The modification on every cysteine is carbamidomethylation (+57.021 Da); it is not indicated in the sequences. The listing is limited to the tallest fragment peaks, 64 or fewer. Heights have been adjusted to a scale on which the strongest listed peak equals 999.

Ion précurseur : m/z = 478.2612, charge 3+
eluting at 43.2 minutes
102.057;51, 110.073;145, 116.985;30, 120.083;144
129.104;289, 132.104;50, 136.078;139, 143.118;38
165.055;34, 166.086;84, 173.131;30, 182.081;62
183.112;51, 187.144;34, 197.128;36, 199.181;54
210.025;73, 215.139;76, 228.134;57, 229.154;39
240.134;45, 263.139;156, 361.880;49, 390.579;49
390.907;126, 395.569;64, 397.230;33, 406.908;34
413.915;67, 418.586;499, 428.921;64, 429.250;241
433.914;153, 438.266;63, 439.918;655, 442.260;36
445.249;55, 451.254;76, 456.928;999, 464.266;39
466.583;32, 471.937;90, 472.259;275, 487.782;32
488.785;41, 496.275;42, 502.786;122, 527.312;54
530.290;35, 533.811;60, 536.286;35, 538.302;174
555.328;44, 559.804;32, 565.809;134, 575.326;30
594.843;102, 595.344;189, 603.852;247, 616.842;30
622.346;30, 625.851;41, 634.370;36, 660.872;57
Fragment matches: 536.286 y4; 496.275 y8++; 439.918 y11+++; 555.328 b5; 634.370 b11++; 565.809 y9-NH3++; 622.346 y10-NH3++; 538.302 b5-NH3; 575.326 b10-NH3++; 625.851 b11-NH3++; 456.928 precursor-CH4SO+++; 472.259 precursor-H2O+++
Rank 1: DGIRLGERLRTM(+15.99) (long shot)

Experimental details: This one is from Homo sapiens. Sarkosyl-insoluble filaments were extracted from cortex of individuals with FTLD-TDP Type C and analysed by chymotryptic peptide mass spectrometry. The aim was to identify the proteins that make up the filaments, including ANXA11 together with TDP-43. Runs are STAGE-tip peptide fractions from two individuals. The sample: material: prefrontal cortex, sarkosyl-insoluble filament extract; clinical group: FTLD-TDP type C; extract: sarkosyl-insoluble, chymotrypsin digest; fraction: 3. Enzyme used for proteolysis: chymotrypsin. Note that the data were acquired on Q Exactive Plus with HCD fragmentation.